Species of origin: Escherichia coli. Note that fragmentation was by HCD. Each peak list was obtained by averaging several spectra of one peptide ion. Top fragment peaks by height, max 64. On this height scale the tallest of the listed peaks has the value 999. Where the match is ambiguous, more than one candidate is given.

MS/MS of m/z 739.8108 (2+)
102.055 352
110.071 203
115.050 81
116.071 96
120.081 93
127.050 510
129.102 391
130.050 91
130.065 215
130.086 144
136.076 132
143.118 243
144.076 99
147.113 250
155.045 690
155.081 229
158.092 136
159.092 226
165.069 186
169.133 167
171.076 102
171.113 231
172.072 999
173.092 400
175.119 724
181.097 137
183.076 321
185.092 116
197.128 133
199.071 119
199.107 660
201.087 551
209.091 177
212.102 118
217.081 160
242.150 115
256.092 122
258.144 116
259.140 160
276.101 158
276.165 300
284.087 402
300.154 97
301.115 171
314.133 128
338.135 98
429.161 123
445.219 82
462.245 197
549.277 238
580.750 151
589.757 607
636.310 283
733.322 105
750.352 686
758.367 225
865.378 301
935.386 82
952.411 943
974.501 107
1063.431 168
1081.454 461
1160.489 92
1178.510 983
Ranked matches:
  GNEPESDNSSWTR (0.99)
Formula: C59H87N19O26
Calculated mass: 1477.6070 Da
Order not fixed by the main ion series: G1-N2
Interpreted peaks:
102.055 352 imm E
110.071 203 ?
115.050 81 ?
116.071 96 ?
120.081 93 ?
127.050 510 ?
129.102 391 ?
130.050 91 ?
130.065 215 ?
130.086 144 ?
136.076 132 ?
143.118 243 ?
144.076 99 a2
147.113 250 ?
155.045 690 b2-NH3
155.081 229 ?
158.092 136 y1-NH3
159.092 226 imm W
165.069 186 ?
169.133 167 ?
171.076 102 ?
171.113 231 ?
172.072 999 b2
173.092 400 ?
175.119 724 y1
181.097 137 ?
183.076 321 ?
185.092 116 ?
197.128 133 ?
199.071 119 int(ES-H2O)
199.107 660 ?
201.087 551 ?
209.091 177 ?
212.102 118 ?
217.081 160 int(ES)
242.150 115 ?
256.092 122 ?
258.144 116 ?
259.140 160 y2-NH3
276.101 158 ?
276.165 300 y2
284.087 402 b3-NH3
300.154 97 ?
301.115 171 b3
314.133 128 int(PES)
338.135 98 ?
429.161 123 int(PESD)
445.219 82 y3-NH3
462.245 197 y3
549.277 238 y4
580.750 151 y10-H2O 2+
589.757 607 y10 2+
636.310 283 y5
733.322 105 y6-NH3
750.352 686 y6
758.367 225 ?
865.378 301 y7
935.386 82 y8-NH3
952.411 943 y8
974.501 107 ?
1063.431 168 ?
1081.454 461 y9
1160.489 92 y10-H2O
1178.510 983 y10